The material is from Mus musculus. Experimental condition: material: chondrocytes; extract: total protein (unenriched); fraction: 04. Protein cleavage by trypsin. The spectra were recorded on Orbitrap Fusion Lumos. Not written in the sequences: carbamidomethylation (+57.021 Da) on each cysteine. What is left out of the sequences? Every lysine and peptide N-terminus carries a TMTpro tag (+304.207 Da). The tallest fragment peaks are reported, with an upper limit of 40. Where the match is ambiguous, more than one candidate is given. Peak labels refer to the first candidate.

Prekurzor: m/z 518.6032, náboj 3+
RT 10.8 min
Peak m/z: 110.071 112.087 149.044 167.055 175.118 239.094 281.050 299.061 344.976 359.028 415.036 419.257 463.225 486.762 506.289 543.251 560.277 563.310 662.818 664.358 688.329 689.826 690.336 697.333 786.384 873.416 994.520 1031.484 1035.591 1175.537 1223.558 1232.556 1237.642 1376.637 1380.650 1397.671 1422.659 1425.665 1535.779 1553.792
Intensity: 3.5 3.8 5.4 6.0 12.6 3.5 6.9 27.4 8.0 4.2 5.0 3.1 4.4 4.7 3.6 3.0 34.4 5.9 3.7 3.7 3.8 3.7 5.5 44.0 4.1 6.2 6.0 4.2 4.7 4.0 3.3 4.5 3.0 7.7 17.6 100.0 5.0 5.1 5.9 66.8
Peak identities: 175.12 -> y1; 463.23 -> y4; 560.28 -> y5; 419.26 -> b2; 506.29 -> b3; 563.31 -> b4; 664.36 -> b5; 994.52 -> b8; 543.25 -> y5-NH3; 786.38 -> y7-NH3; 873.42 -> y8-NH3; 1031.48 -> y10-NH3; 1175.54 -> y12-NH3; 1553.79 -> precursor; 112.09 -> imm R-NH3
Putative IDs: {"GGSGTSSRPSSNR": "almost certain, 99%"}
Elemental formula: C54[13C]7H105N21[15N]2O24; Calculated monoisotopic mass: 1552.7878 Da; Mass error: -0.0 ppm; Intensity explained: 36%; Source protein: Vimentin (Vim, P20152); Taxon: Mus musculus; Neutral mass: 1552.788 Da